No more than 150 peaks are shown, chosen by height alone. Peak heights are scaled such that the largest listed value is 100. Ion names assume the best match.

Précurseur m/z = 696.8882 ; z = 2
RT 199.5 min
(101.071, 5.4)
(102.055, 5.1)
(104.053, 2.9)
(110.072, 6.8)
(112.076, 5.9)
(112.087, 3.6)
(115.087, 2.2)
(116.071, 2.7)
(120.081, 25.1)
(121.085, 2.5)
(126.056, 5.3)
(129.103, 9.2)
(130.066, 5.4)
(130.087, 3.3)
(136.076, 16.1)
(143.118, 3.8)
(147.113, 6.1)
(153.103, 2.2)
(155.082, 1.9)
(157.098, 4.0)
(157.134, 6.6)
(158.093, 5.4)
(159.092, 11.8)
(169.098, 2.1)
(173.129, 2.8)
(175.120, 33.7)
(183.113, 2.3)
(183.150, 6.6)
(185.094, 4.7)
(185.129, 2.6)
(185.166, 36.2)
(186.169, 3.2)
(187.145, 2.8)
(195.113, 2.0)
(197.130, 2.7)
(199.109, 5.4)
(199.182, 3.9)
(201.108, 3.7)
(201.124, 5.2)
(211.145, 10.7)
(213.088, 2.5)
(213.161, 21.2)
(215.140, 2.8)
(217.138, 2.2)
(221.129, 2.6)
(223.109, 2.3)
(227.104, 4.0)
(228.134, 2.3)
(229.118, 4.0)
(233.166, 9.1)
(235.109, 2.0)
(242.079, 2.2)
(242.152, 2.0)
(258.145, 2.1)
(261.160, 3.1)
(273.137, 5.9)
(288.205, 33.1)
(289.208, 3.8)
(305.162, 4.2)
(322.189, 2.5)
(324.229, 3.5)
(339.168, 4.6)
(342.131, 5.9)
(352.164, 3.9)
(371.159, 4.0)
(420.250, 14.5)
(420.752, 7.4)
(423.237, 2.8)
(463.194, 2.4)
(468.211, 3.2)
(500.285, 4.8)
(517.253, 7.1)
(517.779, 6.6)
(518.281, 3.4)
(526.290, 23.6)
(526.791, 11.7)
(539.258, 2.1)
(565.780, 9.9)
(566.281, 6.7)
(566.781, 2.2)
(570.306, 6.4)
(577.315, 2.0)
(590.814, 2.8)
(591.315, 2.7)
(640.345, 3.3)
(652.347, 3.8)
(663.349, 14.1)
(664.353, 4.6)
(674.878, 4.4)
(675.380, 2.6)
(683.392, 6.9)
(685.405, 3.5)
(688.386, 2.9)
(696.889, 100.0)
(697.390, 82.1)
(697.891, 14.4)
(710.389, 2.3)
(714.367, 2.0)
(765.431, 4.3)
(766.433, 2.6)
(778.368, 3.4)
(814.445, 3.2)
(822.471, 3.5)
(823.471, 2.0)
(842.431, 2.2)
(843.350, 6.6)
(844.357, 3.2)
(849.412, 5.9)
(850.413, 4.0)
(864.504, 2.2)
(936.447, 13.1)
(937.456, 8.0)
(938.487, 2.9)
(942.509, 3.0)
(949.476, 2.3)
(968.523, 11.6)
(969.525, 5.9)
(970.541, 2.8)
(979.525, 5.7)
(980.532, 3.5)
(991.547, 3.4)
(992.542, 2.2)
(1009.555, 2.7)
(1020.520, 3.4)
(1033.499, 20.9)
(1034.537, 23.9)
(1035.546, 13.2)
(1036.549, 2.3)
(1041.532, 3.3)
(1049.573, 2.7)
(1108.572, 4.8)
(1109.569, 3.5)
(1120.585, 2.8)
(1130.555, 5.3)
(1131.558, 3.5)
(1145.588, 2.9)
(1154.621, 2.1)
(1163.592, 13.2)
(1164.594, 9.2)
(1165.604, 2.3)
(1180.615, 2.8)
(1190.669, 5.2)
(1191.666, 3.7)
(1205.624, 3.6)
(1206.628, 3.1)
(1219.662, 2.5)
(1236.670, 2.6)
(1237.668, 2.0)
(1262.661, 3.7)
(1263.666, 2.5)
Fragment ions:
immonium E	102.055
immonium R-NH3	112.087
immonium F	120.081
immonium F isotope	121.085
y1-NH3+	158.093
y1+	175.120
a2+	185.166
a2+ isotope	186.169
b2+	213.161
y2-NH3+	305.162
y2+	322.189
int EPD	342.131
y6++	420.250
y6++ isotope	420.752
y3+	423.237
y8-NH3++	517.779
y8-NH3++ isotope	518.281
y8++	526.290
y8++ isotope	526.791
y4+	570.306
y9++	590.814
y9++ isotope	591.315
y10++	640.345
y5+	683.392
p++	696.889
p++ isotope	697.390
p++ 2nd isotope	697.891
b6+	710.389
y6-NH3+	822.471
y6-NH3+ isotope	823.471
b8+	970.541
y9-NH3+	1163.592
y9-NH3+ isotope	1164.594
y9-NH3+ 2nd isotope	1165.604
y9+	1180.615
y10-NH3+	1262.661
y10-NH3+ isotope	1263.666
Top hit: LVEPDRIFTFR (confidence 99%)
PTMs: none
Precursor mass error: +4.1 ppm
Explained intensity: 46%
Cleavages seen: 9 of 10
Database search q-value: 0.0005
Order taken from the database: P4-D5

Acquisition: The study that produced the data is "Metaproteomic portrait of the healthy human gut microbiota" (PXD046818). Sample details: organism: human gut metagenome; material: feces; clinical group: healthy. Digest: trypsin. Which instrument and fragmentation? orbitrap and HCD.